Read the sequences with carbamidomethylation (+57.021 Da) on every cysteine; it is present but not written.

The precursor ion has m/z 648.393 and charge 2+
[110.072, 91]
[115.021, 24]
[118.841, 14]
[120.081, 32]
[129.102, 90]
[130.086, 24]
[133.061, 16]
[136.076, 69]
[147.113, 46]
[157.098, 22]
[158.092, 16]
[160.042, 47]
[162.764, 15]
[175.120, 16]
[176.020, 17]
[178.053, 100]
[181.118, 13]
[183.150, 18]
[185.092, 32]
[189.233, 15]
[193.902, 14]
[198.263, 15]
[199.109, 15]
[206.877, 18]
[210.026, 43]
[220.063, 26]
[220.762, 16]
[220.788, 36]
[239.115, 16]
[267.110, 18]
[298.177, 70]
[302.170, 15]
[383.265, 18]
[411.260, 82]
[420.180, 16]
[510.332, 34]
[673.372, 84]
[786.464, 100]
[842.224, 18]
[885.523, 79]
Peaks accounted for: 129.102 = y_1-H2O; 130.086 = y_1-NH3; 147.113 = y_1; 157.098 = a_2; 185.092 = b_2; 298.177 = b_3; 383.265 = a_4; 411.260 = b_4; 510.332 = b_5; 673.372 = y_7; 786.464 = y_8; 885.523 = y_9
Matches:
  SPILVIGAGANRK (prob. 0.99)
Modified residues: none; Formula: C57H102N18O16; Intensity explained: 47%; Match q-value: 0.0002; Observed mass: 1294.771 Da; Residues whose order the peaks leave open: S1-P2, G7-R12

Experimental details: The proteins underwent trypsin digestion. MS instrument: Orbitrap Fusion. Multiply charged fragments may be listed at their singly charged m/z, since the data were charge-deconvoluted.